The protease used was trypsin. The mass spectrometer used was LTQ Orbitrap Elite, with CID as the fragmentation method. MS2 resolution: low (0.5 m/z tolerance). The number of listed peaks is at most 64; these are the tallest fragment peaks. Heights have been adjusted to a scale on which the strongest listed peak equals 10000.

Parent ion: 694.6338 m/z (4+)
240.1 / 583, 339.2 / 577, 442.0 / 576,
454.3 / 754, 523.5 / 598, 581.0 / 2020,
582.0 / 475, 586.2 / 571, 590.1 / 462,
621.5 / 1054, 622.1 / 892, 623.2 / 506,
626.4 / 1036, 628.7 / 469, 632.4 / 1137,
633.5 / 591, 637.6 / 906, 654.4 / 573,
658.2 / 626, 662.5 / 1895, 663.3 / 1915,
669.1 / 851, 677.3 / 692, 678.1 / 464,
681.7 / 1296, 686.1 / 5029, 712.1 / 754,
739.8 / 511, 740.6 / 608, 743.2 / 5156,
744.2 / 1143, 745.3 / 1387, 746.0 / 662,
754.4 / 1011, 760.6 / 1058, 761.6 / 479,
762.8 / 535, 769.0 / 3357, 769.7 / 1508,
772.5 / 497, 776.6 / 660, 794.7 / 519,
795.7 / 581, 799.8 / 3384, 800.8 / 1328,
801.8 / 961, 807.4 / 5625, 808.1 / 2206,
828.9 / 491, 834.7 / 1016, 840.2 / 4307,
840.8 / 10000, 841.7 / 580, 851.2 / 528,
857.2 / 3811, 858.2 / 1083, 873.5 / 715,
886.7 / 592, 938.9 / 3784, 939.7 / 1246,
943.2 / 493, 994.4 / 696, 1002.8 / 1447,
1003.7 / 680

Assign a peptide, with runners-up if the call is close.
1. EKVDATKQYDINEAIALLKELATAK (prob. 0.99)

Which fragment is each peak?
b2-H2O 240.1
b3-H2O 339.2
b4-H2O 454.3
y12++ 621.5
b6-H2O or y17+++ 626.4
y6 632.4
y6 iso1 633.5
y18+++ 669.1
y13++ 686.1
y14++ 743.2
y20+++ 745.3
b7-H2O 754.4
y7 760.6
y7 iso1 761.6
y21+++ 769.0
b7 772.5
y15++ 799.8
y22+++ 807.4
y23+++ 840.2
y16++ 857.2
y8 873.5
y17++ 938.9
y18++ 1002.8